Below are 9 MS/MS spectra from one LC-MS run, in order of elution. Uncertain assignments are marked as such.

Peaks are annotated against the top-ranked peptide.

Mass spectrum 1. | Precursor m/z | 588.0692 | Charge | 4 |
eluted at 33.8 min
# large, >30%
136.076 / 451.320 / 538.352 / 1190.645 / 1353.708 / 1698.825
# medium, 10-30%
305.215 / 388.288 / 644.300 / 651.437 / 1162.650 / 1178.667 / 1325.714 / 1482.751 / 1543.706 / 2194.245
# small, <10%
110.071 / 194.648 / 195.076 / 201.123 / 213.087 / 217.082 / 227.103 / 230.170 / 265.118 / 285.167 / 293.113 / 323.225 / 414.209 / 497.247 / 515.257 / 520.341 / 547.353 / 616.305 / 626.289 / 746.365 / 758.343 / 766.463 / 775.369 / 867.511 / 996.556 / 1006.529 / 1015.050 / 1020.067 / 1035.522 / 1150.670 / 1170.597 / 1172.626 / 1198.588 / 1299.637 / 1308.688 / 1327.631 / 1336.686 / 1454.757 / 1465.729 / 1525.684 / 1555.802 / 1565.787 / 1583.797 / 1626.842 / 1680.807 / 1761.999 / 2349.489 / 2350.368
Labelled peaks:
mz,ion
451.32,y1
538.35,y2
651.44,y3
766.46,y4
867.51,y5
996.56,y6
285.17,b2
414.21,b3
515.26,b4
644.30,b5
758.34,b6
1190.65,b7
1353.71,b8
1482.75,b9
1583.80,b10
1698.83,b11
520.34,y2-H2O
497.25,b4-H2O
626.29,b5-H2O
1172.63,b7-H2O
1336.69,b8-NH3
1465.73,b9-NH3
1565.79,b10-H2O
1680.81,b11-H2O
616.31,a5
1162.65,a7
1325.71,a8
1454.76,a9
1555.80,a10
201.12,int LS
217.08,int TD
265.12,int YE-CO
293.11,int YE
547.35,int NK[TMTpro]
136.08,imm. Y
305.22,whole tag
Assignment: RQETENK[TMTpro]YETDLSK[TMTpro] [confident]
Chemical formula: C88[13C]14H167N23[15N]4O35; Calculated monoisotopic mass: 2348.2469 Da; Explained intensity: 78%; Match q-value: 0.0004

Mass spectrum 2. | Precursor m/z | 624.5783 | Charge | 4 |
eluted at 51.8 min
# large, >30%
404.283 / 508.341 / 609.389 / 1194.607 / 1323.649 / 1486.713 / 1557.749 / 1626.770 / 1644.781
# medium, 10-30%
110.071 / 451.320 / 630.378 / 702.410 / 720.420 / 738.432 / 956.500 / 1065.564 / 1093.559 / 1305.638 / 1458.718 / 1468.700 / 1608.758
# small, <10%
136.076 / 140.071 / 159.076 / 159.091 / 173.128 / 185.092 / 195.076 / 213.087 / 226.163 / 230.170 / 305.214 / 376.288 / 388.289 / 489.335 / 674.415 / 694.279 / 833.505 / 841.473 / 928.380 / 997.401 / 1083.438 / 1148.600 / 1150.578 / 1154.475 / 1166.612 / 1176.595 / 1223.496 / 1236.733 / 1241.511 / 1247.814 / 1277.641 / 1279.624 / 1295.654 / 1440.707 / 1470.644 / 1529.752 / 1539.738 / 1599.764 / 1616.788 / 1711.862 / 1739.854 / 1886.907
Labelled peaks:
mz,ion
451.32,y1
226.16,y1²⁺
508.34,y2
609.39,y3
738.43,y4
404.28,b1
630.38,b3
841.47,b5
956.50,b6
1093.56,b7
1194.61,b8
1323.65,b9
1486.71,b10
1557.75,b11
1644.78,b12
1886.91,b14
720.42,y4-H2O
833.51,y5-H2O
1176.60,b8-H2O
1305.64,b9-H2O
1468.70,b10-H2O
1539.74,b11-H2O
1626.77,b12-H2O
1739.85,b13-H2O
376.29,a1
1065.56,a7
1166.61,a8
1295.65,a9
1458.72,a10
1529.75,a11
1616.79,a12
159.08,int AS
694.28,int PNN[Deamidated]HTE
110.07,imm. H
136.08,imm. Y
305.21,whole tag
Assignment: [TMTpro]-VPEPNN[Deamidated]HTEYASIETGK[TMTpro] [fairly confident]
Chemical formula: C97[13C]14H173N23[15N]4O37; Calculated monoisotopic mass: 2494.2837 Da; Explained intensity: 86%; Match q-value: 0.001

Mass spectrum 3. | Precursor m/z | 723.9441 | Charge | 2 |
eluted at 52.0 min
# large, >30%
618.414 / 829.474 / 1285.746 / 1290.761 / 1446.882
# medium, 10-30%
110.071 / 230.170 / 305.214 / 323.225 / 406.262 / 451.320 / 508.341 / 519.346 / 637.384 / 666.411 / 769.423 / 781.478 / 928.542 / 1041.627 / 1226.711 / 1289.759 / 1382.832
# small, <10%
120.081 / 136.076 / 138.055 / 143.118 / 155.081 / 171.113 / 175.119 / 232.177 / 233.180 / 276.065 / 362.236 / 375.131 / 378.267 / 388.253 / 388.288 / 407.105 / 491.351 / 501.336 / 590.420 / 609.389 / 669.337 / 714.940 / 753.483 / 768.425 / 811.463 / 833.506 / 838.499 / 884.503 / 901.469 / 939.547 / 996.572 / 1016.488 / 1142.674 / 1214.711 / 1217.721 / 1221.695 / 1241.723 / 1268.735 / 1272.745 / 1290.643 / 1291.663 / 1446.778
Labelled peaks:
mz,ion
451.32,y1
508.34,y2
609.39,y3
666.41,y4
829.47,y5
928.54,y6
1041.63,y7
406.26,b1
519.35,b2
618.41,b3
781.48,b4
838.50,b5
939.55,b6
996.57,b7
811.46,y5-H2O
501.34,b2-H2O
378.27,a1
491.35,a2
590.42,a3
753.48,a4
714.94,prec-H2O²⁺
1446.88,prec
136.08,imm. Y
305.21,whole tag
Assignment: [TMTpro]-TLVYGTGK[TMTpro] [confident]
Chemical formula: C54[13C]14H113N11[15N]4O18; Calculated monoisotopic mass: 1445.8739 Da; Explained intensity: 53%; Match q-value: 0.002

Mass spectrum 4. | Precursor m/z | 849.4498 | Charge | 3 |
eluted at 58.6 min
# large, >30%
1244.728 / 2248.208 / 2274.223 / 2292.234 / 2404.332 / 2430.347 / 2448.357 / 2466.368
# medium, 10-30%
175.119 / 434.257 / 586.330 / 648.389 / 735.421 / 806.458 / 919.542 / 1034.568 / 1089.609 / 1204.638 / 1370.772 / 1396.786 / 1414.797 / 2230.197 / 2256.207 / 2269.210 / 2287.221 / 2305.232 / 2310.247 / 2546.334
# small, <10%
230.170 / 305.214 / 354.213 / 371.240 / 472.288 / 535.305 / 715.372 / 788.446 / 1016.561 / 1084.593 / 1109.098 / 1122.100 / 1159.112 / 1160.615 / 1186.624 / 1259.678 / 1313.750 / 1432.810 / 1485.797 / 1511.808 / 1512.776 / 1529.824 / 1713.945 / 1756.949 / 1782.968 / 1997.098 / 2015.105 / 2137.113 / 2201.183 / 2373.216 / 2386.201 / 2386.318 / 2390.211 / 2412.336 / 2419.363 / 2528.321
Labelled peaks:
mz,ion
175.12,y1
371.24,y3
472.29,y4
586.33,y5
715.37,y6
1244.73,y8
1512.78,y10
434.26,b1
535.31,b2
648.39,b3
735.42,b4
806.46,b5
919.54,b6
1034.57,b7
1186.62,b16²⁺
354.21,y3-NH3
1313.75,y9-H3PO4
1414.80,y10-H3PO4
1529.82,y11-H3PO4
1713.95,y13-H3PO4
2015.11,y16-H3PO4
788.45,b5-H2O
1016.56,b7-H2O
1204.64,b9-H3PO4
2546.33,prec
305.21,whole tag
Assignment: [TMTpro]-ETISAIDTS[Phospho]PK[TMTpro]ENTPVR [confident]
Chemical formula: C94[13C]14H183N24[15N]4O39P; Calculated monoisotopic mass: 2545.3286 Da; Explained intensity: 31%

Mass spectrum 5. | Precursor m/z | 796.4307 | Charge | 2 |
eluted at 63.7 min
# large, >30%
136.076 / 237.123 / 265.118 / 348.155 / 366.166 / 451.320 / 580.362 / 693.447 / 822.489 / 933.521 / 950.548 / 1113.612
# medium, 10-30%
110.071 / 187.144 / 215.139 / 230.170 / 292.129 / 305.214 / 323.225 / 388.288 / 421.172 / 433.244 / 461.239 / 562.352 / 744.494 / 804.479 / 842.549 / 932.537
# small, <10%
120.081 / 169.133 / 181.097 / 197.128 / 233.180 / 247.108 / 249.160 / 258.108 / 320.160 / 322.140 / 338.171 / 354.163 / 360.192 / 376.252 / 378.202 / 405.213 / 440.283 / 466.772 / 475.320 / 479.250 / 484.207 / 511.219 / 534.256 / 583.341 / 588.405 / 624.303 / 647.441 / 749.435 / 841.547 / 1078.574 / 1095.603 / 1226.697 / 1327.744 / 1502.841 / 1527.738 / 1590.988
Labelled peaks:
mz,ion
451.32,y1
580.36,y2
693.45,y3
822.49,y4
950.55,y5
1113.61,y6
1226.70,y7
1327.74,y8
265.12,b2
366.17,b3
479.25,b4
562.35,y2-H2O
804.48,y4-H2O
932.54,y5-H2O
933.52,y5-NH3
466.77,y5-H2O²⁺
1095.60,y6-H2O
247.11,b2-H2O
348.16,b3-H2O
461.24,b4-H2O
624.30,b5-H2O
237.12,a2
338.17,a3
187.14,int TI-CO
197.13,int TI-H2O
215.14,int TI
258.11,int QE
292.13,int YQ
360.19,int YTI-H2O
378.20,int YTI
405.21,int IYQ
421.17,int YQE
534.26,int IYQE
136.08,imm. Y
305.21,whole tag
Assignment: TYTIYQELEK[TMTpro] [confident]
Chemical formula: C67[13C]7H115N13[15N]2O23; Calculated monoisotopic mass: 1590.8466 Da; Explained intensity: 81%; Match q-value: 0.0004

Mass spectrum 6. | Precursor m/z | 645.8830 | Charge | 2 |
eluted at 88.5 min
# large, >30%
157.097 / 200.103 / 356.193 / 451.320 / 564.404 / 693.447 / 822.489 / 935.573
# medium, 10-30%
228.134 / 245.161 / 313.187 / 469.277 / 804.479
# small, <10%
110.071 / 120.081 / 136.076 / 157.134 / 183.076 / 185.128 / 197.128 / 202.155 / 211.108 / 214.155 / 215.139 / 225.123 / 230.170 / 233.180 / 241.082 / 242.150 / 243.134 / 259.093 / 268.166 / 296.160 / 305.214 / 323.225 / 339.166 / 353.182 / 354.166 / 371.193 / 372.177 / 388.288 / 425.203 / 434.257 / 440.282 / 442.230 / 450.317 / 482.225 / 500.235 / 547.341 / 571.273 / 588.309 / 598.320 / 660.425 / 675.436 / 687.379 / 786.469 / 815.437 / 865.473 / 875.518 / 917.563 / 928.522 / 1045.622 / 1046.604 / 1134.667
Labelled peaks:
mz,ion
451.32,y1
564.40,y2
693.45,y3
822.49,y4
935.57,y5
228.13,b2
356.19,b3
469.28,b4
598.32,b5
675.44,y3-H2O
804.48,y4-H2O
917.56,y5-H2O
1045.62,y6-H2O
1046.60,y6-NH3
211.11,b2-NH3
339.17,b3-NH3
214.16,int QL-CO
215.14,int LE-CO
225.12,int LE-H2O
241.08,int EE-H2O
242.15,int QL
243.13,int LE
259.09,int EE
353.18,int QLE-H2O
354.17,int LEE-H2O
371.19,int QLE
372.18,int LEE
500.24,int QLEE
305.21,whole tag
Assignment: QVQLEELK[TMTpro] [leaning]; else QVQELELK[TMTpro] [doubtful]

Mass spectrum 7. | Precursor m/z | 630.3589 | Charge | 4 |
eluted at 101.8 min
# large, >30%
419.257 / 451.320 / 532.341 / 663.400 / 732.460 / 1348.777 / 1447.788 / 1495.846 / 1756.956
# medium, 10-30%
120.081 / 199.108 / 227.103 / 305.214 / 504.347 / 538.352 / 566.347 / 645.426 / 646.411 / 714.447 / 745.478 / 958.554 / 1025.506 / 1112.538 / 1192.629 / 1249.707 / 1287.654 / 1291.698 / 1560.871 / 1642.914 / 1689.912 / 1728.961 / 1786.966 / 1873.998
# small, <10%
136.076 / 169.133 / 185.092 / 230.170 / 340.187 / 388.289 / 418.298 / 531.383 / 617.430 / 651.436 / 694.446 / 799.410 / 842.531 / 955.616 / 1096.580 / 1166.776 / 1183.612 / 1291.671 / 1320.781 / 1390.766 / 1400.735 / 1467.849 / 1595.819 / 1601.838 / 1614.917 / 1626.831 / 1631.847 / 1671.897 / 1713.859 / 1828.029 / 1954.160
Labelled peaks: no assignments
Assignment: unidentified

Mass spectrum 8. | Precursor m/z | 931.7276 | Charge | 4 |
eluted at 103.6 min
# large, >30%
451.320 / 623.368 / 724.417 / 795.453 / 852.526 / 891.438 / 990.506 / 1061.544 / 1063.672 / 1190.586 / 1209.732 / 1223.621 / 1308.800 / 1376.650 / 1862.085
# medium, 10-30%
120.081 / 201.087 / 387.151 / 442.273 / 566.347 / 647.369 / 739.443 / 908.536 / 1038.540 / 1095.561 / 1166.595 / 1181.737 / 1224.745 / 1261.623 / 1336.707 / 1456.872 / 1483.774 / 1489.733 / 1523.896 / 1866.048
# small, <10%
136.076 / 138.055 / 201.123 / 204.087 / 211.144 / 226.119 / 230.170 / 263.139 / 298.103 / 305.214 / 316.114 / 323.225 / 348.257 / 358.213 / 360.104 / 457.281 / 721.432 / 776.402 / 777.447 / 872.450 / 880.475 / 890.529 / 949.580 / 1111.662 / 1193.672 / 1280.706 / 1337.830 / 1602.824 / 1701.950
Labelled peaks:
mz,ion
451.32,y1
566.35,y2
623.37,y3
724.42,y4
795.45,y5
908.54,y6
1193.67,y9
1280.71,y10
647.37,b4
891.44,b6
990.51,b7
1061.54,b8
1190.59,b9
1261.62,b10
1376.65,b11
1489.73,b12
1602.82,b13
777.45,y5-H2O
890.53,y6-H2O
201.09,int AE
201.12,int IS
298.10,int EAD-H2O
316.11,int EAD
360.10,int DED
387.15,int AEAD
120.08,imm. F
136.08,imm. Y
305.21,whole tag
Assignment: [TMTpro]-GAVDEDVAEADIISTVEFNYSGDLLATGDK[TMTpro] isolated at M+1 [confident]
Chemical formula: C150[13C]14H258N34[15N]4O59; Calculated monoisotopic mass: 3721.8707 Da; Explained intensity: 55%; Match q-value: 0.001

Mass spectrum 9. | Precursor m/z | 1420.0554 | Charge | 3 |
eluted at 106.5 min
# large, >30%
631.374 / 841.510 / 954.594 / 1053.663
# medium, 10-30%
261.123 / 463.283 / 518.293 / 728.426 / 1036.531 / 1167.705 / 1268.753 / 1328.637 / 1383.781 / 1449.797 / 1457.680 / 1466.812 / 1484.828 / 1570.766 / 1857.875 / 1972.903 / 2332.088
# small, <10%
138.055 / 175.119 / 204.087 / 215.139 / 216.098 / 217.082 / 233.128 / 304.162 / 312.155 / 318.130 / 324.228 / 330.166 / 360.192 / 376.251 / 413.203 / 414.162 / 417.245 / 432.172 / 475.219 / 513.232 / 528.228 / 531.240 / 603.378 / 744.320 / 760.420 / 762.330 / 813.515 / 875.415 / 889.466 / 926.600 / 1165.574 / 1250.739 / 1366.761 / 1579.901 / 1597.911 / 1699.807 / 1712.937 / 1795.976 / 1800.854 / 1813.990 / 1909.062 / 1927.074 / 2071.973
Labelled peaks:
mz,ion
175.12,y1
304.16,y2
417.25,y3
518.29,y4
760.42,y6
889.47,y7
1036.53,y8
1165.57,y9
1328.64,y10
1457.68,y11
1570.77,y12
1699.81,y13
1800.85,y14
1857.88,y15
1972.90,y16
2071.97,y17
2332.09,y19
376.25,b1
463.28,b2
631.37,b4
728.43,b5
841.51,b6
954.59,b7
1053.66,b8
1167.71,b9
1268.75,b10
1383.78,b11
1484.83,b12
1597.91,b13
1712.94,b14
1813.99,b15
1927.07,b16
1250.74,b10-H2O
1366.76,b11-NH3
1466.81,b12-H2O
1579.90,b13-H2O
1795.98,b15-H2O
1909.06,b16-H2O
603.38,a4
813.52,a6
926.60,a7
215.14,int TL
216.10,int NT
217.08,int TD
233.13,int PY-CO
261.12,int PY
312.16,int DTL-H2O
318.13,int TDT
324.23,int PII
330.17,int DTL
360.19,int PYV
432.17,int NTDT
475.22,int PYVN[Deamidated]
Assignment: [TMTpro]-ASPAPIIVNTDTLDTIPYVN[Deamidated]GTEIEYEFEEITLER [fairly confident]
Chemical formula: C185[13C]7H298N40[15N]2O66; Calculated monoisotopic mass: 4257.1429 Da; Explained intensity: 93%

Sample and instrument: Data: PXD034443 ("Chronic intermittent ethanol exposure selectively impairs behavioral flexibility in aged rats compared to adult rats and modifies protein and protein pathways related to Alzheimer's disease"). Sampled organism(s): Rattus norvegicus. Young adult (8 weeks) and aged (70 weeks) rats received ethanol or water by gavage every other day ten times, then were tested for spatial memory and behavioral flexibility. Hippocampal proteomes and phosphoproteomes were compared between ethanol- and water-treated rats within each age group using TMTpro multiplexing, with one plex per age group fractionated into many runs. Sample details: material: hippocampus; time: young adult (8 weeks old at start); tmt mix: ethanol gavage and water gavage rats; fraction: 15. Protease for the digest: trypsin. Instrument = Q Exactive HF.